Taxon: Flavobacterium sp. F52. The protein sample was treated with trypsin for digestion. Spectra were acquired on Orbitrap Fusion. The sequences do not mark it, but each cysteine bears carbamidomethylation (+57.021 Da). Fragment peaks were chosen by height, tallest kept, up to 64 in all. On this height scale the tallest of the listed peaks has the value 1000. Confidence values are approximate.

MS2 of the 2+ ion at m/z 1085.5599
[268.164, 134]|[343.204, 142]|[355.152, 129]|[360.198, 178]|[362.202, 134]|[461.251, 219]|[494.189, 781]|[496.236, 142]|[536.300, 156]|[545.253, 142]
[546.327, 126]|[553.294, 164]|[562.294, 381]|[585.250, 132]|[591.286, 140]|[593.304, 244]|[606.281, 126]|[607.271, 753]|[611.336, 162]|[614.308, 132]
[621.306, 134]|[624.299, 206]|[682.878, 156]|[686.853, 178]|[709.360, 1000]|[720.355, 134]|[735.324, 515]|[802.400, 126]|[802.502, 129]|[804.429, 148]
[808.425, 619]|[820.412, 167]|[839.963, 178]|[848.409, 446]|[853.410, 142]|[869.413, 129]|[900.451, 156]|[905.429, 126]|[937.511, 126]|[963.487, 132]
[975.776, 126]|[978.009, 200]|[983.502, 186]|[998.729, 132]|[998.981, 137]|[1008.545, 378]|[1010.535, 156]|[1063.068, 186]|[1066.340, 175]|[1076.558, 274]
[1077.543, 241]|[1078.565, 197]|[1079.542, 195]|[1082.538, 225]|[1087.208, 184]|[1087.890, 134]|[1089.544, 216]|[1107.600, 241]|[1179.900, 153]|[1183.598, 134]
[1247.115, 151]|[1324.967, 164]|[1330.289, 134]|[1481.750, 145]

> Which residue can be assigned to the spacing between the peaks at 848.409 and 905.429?
gap=57.020; residue=glycine (G); residue mass=57.021

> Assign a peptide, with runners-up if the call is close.
SQYDIQLGSAVSLVFTTANR, 0.99

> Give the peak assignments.
360.198: y3, 461.251: y4, 562.294: y5, 709.360: y6, 808.425: y7, 1008.545: y9, 1107.600: y10, 978.009: y18^2, 494.189: b4, 607.271: b5, 735.324: b6, 848.409: b7, 905.429: b8, 820.412: a7, 1076.558: prec-H2O^2

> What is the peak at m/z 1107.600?
Peak m/z 1107.600 -> y10: the last 10 residues (VSLVFTTANR), charge 1+.

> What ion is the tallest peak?
m/z 709.360 corresponds to y6, i.e. the last 6 residues (FTTANR), charge 1+.